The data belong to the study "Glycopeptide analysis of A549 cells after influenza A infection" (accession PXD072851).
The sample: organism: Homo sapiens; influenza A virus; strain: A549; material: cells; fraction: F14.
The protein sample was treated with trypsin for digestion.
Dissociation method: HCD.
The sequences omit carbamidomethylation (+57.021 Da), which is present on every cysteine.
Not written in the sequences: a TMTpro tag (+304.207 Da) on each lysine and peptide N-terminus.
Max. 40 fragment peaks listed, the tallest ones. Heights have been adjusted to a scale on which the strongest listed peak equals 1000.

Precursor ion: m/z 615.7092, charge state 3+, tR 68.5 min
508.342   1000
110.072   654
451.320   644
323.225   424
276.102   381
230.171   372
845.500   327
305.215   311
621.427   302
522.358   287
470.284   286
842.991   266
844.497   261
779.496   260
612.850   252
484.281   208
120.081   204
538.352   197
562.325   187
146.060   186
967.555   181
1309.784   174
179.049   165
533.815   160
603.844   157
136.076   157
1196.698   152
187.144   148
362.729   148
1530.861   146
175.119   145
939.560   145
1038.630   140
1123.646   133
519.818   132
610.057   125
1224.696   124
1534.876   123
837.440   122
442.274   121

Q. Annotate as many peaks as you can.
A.
451.32 y1 +K
508.34 y2 +G
621.43 y3 +I
779.50 y5 +GT
967.56 b5
484.28 b5²⁺
533.82 b6²⁺ +V
1123.65 b7 +G
562.33 b7²⁺
1224.70 b8 +T
612.85 b8²⁺
837.44 b4-NH3
603.84 b8-H2O²⁺
939.56 a5
1196.70 a8
136.08 Y immonium
305.22 tag ion

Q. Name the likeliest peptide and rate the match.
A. RYETLVGTIGK
Match probability: 99%
Runners-up: nothing close

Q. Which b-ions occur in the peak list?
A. b5, b6, b7 and b8.

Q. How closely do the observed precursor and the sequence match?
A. Calculation gives m/z 615.7078, hence an error of +2.2 ppm.

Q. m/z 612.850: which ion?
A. m/z 612.850: b8²⁺, the first 8 residues (RYETLVGT), charge 2+.